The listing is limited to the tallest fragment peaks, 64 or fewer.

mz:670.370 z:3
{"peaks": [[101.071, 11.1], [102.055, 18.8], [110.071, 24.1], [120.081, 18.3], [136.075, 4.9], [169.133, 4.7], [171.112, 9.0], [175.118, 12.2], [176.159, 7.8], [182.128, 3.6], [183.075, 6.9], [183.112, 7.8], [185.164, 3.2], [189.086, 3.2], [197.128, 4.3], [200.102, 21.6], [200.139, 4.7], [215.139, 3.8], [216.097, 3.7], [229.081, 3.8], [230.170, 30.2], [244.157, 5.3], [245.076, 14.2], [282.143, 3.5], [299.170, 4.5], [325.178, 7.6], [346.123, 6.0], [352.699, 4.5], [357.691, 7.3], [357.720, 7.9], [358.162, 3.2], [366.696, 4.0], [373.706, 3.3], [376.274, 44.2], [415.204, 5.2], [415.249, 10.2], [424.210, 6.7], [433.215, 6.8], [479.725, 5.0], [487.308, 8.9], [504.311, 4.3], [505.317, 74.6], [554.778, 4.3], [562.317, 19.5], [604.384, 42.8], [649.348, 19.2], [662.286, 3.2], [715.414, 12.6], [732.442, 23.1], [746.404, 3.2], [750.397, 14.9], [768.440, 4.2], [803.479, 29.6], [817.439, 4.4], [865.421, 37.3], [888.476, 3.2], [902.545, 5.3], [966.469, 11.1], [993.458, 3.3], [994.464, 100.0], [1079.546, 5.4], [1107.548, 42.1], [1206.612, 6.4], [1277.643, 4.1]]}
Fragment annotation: y1 +K(tmt) 376.274 | y2 +E 505.317 | y3 +V 604.384 | y4 +Q 732.442 | y5 +A 803.479 | y6 +V 902.545 | b2 +(tmt)-GQ 415.249 | b3 +F 562.317 | b4 +S 649.348 | b5 +T 750.397 | b6 +D 865.421 | b7 +E 994.464 | b8 +L 1107.548 | b9 +V 1206.612 | b10 +A 1277.643 | y2-H2O 487.308 | y2-H2O++ 244.157 | y4-NH3 715.414 | y4-H2O++ 357.720 | a7 966.469 | a8 1079.546 | VA internal 171.112 | ST internal 189.086 | AQ internal 200.102 | DE internal 245.076 | VAQ internal 299.170 | TDE internal 346.123 | DEL internal 358.162 | Imm-Q 101.071 | Imm-E 102.055 | Imm-F 120.081 | tag ion 230.170
Peptide matches:
* (tmt)-GQFSTDELVAQVEK(tmt)	0.99
Modifications: a TMT 6/10/11-plex tag on the N-terminus and a TMT 6/10/11-plex tag on K14 | Monoisotopic mass: 2008.0883 Da | Intensity explained: 79% | Cleavages seen: 12 of 13 | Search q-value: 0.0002 | Taxon: Nematostella vectensis | Neutral mass: 2008.088 Da

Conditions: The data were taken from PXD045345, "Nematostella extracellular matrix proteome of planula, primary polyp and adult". Origin (species): Nematostella vectensis. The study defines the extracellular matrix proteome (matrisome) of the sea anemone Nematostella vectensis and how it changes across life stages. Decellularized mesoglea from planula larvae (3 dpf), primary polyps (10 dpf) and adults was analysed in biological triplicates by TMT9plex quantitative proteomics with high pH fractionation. Experimental condition: material: decellularized mesoglea (extracellular matrix). Digestion enzyme: trypsin. Instrument = Q Exactive.